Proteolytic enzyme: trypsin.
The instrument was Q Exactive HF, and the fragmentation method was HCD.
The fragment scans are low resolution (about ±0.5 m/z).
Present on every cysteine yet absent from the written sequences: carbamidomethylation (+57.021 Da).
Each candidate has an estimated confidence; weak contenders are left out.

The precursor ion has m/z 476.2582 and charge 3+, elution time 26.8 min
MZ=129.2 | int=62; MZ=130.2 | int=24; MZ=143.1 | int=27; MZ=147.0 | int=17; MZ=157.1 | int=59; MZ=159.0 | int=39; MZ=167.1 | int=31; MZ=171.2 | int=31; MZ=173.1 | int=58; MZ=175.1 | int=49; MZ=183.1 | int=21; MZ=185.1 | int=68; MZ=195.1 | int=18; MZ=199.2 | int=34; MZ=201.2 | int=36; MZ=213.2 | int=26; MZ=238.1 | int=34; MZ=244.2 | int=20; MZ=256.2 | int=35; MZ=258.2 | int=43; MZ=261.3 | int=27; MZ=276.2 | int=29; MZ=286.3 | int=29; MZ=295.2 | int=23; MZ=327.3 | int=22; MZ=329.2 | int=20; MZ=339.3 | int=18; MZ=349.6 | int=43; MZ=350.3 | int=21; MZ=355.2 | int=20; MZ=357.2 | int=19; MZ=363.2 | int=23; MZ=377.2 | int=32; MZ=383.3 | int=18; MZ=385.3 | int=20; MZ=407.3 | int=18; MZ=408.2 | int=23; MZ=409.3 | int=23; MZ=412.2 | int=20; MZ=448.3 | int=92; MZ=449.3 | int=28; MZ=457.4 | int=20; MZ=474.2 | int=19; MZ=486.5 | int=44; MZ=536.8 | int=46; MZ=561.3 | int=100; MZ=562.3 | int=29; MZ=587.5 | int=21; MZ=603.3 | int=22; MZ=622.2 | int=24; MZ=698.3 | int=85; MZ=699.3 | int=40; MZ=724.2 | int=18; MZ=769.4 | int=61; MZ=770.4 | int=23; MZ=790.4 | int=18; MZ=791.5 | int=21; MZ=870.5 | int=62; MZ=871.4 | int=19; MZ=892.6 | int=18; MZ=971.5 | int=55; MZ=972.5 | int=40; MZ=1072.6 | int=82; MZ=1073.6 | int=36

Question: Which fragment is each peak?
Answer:
175.1 y1+
276.2 y2+
377.2 y3+
448.3 y4+
561.3 y5+
698.3 y6+
769.4 y7+
385.3 y7++
870.5 y8+
971.5 y9+
486.5 y9++
1072.6 y10+
536.8 y10++
622.2 y12++
185.1 b2+
256.2 b3+
355.2 b4+
167.1 b2-H2O+
238.1 b3-H2O+
157.1 a2+ or y1-H2O+
449.3 y4+ isotope
562.3 y5+ isotope
699.3 y6+ isotope
770.4 y7+ isotope
871.4 y8+ isotope
972.5 y9+ isotope
1073.6 y10+ isotope

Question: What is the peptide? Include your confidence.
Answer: PSAVTTTAHLATTR, very strong, 99%

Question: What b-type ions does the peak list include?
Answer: b2, b3 and b4.

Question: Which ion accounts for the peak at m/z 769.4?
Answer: The m/z 769.4 peak is y7+, meaning the last 7 residues (AHLATTR), charge 1+.

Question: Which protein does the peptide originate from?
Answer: Three-prime repair exonuclease 1 (TREX1, Q9NSU2), residues 245 to 258.

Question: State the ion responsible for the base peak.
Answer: The ion at m/z 561.3 is y5+, corresponding to the last 5 residues (LATTR), charge 1+.